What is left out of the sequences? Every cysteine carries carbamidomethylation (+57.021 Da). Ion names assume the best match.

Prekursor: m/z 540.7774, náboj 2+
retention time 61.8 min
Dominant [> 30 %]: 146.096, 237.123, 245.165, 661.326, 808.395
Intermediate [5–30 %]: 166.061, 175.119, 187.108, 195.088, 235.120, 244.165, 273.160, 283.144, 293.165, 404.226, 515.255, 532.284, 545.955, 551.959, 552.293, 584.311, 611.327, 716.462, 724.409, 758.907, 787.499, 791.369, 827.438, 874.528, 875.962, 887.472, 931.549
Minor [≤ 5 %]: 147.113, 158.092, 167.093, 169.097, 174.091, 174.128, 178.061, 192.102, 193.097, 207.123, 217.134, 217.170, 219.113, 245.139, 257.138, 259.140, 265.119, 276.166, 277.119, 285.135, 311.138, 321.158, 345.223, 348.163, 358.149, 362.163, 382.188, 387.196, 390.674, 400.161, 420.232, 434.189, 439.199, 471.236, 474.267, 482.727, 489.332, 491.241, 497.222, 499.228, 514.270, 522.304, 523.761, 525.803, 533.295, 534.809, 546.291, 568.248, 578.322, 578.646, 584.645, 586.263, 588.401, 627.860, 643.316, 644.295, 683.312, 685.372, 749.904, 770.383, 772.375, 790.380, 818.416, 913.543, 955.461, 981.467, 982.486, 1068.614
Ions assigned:
y7: 808.395
a2: 245.165
y6: 661.326
b2: 273.160
y5: 532.284
y4: 404.226
y1: 175.119
y5-17: 515.255
y7-17: 791.369
y6-18: 643.316
y8: 955.461
b3: 420.232
y6-17: 644.295
y2-17: 259.140
y7-18: 790.380
y5-18: 514.270
y4-17: 387.196
int FE: 277.119
y1-17: 158.092
y2: 276.166
Suggested sequence: [+26.0157]-VFFEQGATR
Confidence: 0.80
Runners-up: none of these 0.20
Neutral mass: 1079.540 Da

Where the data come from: The analysed material came from Mus musculus. Sample details: genotype: wild type; material: platelet releasate; treatment: thrombin 0.5 U/ml; time: 5 min; sex: male. The enzyme used for digestion was trypsin. The fragmentation method was HCD, and the measurements were made on Q Exactive HF.